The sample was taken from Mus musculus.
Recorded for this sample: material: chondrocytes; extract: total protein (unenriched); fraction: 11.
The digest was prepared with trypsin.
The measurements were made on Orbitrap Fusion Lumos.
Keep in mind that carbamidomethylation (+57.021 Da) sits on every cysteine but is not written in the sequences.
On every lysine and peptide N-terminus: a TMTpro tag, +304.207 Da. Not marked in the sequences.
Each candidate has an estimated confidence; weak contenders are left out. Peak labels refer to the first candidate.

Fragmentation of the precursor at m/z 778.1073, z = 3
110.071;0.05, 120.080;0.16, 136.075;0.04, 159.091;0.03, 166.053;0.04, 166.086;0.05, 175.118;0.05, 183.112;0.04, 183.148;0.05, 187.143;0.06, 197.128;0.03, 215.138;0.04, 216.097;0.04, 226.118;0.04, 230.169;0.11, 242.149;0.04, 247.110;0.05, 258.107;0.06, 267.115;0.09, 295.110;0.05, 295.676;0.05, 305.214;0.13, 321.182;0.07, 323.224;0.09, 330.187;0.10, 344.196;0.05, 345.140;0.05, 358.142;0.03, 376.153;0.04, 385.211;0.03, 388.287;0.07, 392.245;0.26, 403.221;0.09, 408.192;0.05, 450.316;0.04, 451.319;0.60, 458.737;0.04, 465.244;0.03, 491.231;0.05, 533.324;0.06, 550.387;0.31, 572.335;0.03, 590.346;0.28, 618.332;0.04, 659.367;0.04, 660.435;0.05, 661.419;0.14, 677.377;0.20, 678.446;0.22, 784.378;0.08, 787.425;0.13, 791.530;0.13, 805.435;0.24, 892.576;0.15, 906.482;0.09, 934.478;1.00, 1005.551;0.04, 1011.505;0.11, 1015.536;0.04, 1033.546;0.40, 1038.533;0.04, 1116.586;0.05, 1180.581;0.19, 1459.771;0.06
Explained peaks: 120.080 Imm-F | 187.143 LT-CO internal | 197.128 LT-H2O internal | 215.138 LT internal | 216.097 SQ internal | 242.149 IQ internal | 247.110 VM[Oxidation] internal | 258.107 QE internal | 267.115 M[Oxidation]F-CO internal | 295.110 M[Oxidation]F internal | 305.214 tag ion | 345.140 SQE internal | 358.142 EVM[Oxidation]-H2O internal | 376.153 EVM[Oxidation] internal | 392.245 b1 | 408.192 M[Oxidation]FL internal | 451.319 y1 | 550.387 y2 | 572.335 b3-H2O | 590.346 b3 | 659.367 b4-H2O | 660.435 y3-H2O | 661.419 y3-NH3 | 677.377 b4 | 678.446 y3 | 787.425 b5-H2O | 791.530 y4 | 805.435 b5 | 892.576 y5 | 906.482 a6 | 934.478 b6 | 1005.551 a7 | 1015.536 b7-H2O | 1033.546 b7 | 1116.586 b8-CH4SO | 1180.581 b8
Peptide candidates:
1) SPTSQEVM[Oxidation]FLTIQVK	99%
Mods: oxidation on M8; Molecular formula: C92[13C]14H176N20[15N]4O31S; Calculated monoisotopic mass: 2331.3005 Da; Precursor error: -0.2 ppm; Bonds covered: 12 of 14; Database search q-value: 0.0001; Taxon: Bos taurus; Measured neutral mass: 2331.300 Da; Order not fixed by the main ion series: P2-T3, F9-L10